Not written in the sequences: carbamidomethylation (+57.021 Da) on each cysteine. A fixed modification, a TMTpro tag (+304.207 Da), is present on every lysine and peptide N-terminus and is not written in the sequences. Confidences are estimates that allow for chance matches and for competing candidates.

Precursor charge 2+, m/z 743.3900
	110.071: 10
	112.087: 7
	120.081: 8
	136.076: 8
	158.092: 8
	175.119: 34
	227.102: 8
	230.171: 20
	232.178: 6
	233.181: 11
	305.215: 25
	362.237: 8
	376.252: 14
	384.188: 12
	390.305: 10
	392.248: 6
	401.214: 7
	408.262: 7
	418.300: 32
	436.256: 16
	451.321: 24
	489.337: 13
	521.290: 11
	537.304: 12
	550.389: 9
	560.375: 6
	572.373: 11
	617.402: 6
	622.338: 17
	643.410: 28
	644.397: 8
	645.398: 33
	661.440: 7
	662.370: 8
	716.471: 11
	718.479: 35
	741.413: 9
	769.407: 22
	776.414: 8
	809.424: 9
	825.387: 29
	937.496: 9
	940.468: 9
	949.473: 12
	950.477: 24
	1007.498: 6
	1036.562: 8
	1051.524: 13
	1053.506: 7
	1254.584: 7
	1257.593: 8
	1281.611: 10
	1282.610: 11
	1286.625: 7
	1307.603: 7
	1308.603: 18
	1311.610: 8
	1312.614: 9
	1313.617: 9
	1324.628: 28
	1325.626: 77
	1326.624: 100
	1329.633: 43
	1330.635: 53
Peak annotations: 112.087 imm(R-NH3), 158.092 y1-NH3, 175.119 y1, 305.215 tag ion, 408.262 a1, 436.256 b1, 537.304 b2, 949.473 y9
Candidates, best first:
1) MTPSSMLTTGR: 90%
Modified residues: only the fixed ones
Formula: C55[13C]7H109N15[15N]2O20S2
Monoisotopic mass: 1484.7652 Da
Mass error: +0.2 ppm
Share of listed intensity explained: 11%
Bond coverage: 3 of 10
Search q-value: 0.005
From protein: Dual specificity protein phosphatase 12 (DUSP12, Q9UNI6)
Location: 251-261
Taxon: Homo sapiens
Order taken from the database: P3-G10

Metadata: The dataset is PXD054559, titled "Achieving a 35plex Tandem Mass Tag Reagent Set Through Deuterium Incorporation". The sample was sourced from Homo sapiens. Enzymatic digestion was performed using trypsin. The fragmentation method was HCD.